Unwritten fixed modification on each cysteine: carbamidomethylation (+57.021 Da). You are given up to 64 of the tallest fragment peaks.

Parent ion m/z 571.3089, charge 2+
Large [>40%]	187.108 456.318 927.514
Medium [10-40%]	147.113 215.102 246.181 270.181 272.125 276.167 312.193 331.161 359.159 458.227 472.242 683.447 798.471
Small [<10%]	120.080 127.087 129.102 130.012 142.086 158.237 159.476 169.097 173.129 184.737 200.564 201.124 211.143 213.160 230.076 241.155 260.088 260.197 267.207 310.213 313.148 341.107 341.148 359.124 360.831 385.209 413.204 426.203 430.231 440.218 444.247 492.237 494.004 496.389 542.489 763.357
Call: DVEDNIPIVK
Assignment confidence: confident, 99%
Calculated mass: 1140.6027 Da
Precursor mass error: +0.5 ppm
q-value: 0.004
Organism: Trichoplusia ni
Ion assignments: 147.11 is y1 +K | 246.18 is y2 +V | 456.32 is y4 +PI | 683.45 is y6 +NI | 798.47 is y7 +D | 927.51 is y8 +E | 215.10 is b2 +DV | 129.10 is y1-H2O | 187.11 is a2 | 211.14 is int. IP | 213.16 is int. IV | 230.08 is int. DN | 310.21 is int. PIV

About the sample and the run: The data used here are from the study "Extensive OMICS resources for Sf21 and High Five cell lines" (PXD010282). Species listed for the study: Spodoptera frugiperda and Trichoplusia ni. Sample details: strain: High Five; material: cells; extract: tryptic peptides, high pH reversed-phase prefractionated; method: MaxQuant Andromeda peak list, HCD FTMS. The digest was prepared with trypsin. Charge deconvolution was applied to those fragments whose charge was readable.